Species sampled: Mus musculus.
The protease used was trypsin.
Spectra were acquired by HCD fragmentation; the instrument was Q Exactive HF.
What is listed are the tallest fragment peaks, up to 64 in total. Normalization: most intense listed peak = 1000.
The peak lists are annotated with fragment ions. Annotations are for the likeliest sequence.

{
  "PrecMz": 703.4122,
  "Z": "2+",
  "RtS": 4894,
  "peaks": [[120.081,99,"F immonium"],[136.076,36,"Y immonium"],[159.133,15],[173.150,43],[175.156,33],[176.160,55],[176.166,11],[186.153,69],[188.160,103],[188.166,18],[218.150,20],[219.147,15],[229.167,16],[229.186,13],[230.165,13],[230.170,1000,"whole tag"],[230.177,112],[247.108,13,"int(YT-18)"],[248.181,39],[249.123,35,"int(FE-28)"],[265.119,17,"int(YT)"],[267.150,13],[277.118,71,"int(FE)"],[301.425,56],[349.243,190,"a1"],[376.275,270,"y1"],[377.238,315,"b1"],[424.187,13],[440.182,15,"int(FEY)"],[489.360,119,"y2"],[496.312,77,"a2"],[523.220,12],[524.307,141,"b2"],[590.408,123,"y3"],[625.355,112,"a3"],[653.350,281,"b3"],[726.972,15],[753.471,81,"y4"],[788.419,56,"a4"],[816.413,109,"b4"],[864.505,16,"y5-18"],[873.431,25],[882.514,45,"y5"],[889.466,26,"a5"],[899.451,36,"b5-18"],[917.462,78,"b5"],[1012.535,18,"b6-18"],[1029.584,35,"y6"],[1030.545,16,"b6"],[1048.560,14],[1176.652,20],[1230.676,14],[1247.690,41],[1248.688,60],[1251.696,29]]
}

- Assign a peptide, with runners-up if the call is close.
  [TMT6plex]-FFEYTLK[TMT6plex], very strong

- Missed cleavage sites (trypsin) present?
  No site was missed.

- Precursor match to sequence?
  Using the theoretical m/z of 703.4102, one obtains an error of +2.8 ppm.